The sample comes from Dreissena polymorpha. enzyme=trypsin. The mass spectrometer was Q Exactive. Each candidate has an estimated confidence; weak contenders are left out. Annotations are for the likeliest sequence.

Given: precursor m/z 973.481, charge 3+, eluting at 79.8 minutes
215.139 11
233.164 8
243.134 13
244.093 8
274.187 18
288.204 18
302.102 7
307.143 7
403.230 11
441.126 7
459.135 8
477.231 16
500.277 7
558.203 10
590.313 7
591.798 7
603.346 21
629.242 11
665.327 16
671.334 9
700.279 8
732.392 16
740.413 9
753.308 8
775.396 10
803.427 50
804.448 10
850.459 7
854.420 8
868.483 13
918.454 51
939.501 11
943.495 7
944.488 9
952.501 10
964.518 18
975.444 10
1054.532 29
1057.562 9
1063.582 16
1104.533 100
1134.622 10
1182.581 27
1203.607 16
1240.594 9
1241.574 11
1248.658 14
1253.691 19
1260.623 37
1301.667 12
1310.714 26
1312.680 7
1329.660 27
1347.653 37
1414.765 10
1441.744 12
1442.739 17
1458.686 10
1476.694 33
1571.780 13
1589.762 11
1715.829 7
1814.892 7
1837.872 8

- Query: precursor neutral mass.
  Evaluating 3 × (m/z − 1.00728) gives 2917.421 Da.

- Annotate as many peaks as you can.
  274.19 (y2); 403.23 (y3); 603.35 (y5); 732.39 (y6); 803.43 (y7); 918.45 (y8); 1104.53 (y9); 1203.61 (y10); 1260.62 (y11); 1347.65 (y12); 1476.69 (y13); 740.41 (b6); 939.50 (b8); 1054.53 (b9); 1182.58 (b10); 591.80 (b10(2+)); 1329.66 (b11); 665.33 (b11(2+)); 1442.74 (b12); 1571.78 (b13); 1715.83 (b15); 1814.89 (b16); 1458.69 (y13-H2O); 850.46 (b7-H2O); 1301.67 (a11); 215.14 (IE-CO internal); 243.13 (IE internal); 244.09 (DQ internal); 477.23 (FIES internal)

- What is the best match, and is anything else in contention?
  IRDLNQQADQFIESGVWDAESIEVR
Chance of being right: 99%
Alternatives: none

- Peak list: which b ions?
  b6, b8, b9, b10, b11, b12, b13, b15 and b16.

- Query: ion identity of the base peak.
  The ion y9 gives the peak at m/z 1104.533; it corresponds to the last 9 residues (WDAESIEVR), charge 1+.

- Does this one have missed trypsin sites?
  1 left uncut: after R2.